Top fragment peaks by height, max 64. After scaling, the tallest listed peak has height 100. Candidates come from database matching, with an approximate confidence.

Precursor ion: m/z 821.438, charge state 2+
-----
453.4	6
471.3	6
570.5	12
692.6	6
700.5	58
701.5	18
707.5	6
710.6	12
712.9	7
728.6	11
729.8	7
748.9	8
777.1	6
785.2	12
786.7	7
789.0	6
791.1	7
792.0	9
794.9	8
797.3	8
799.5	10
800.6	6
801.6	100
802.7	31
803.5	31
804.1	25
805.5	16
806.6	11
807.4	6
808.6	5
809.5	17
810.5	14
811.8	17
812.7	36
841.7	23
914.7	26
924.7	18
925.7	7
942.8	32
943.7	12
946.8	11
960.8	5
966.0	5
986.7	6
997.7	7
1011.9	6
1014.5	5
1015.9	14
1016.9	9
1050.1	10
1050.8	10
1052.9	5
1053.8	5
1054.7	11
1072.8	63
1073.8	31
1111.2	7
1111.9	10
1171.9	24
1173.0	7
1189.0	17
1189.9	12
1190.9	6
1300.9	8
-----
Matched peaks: 453.4: b4-H2O, 471.3: b4, 570.5: b5, 700.5: y6, 701.5: y6 isotope, 707.5: y13++, 710.6: b7-H2O, 728.6: b7, 801.6: y7, 802.7: y7 isotope, 812.7: prec-H2O++, 841.7: b8, 914.7: y8, 924.7: b9-H2O, 942.8: b9, 943.7: b9 isotope, 997.7: y9-H2O, 1015.9: y9, 1016.9: y9 isotope, 1054.7: y10-H2O, 1072.8: y10, 1073.8: y10 isotope, 1171.9: y11, 1173.0: y11 isotope, 1300.9: y12
Rank 1: EVLEVGTLTPAELDR, almost certain
PTMs: none; Formula: C71H120N18O26; Intensity explained: 61%; Bonds covered: 8 of 14; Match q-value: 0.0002; Order taken from the database: E1-V2, P10-R15

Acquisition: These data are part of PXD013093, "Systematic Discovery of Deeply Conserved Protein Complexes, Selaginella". The sample under study is from Selaginella moellendorffii. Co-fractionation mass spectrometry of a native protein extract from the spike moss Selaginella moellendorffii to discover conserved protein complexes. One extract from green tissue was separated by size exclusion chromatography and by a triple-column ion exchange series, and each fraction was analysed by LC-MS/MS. Sample conditions: run type: fraction series; material: green tissue; extract: native protein extract, size exclusion chromatography; fraction: SEC fraction 06. Proteolysis: trypsin. Recorded on Orbitrap Fusion Lumos. Low-resolution MS/MS; allow 0.5 m/z on fragment masses.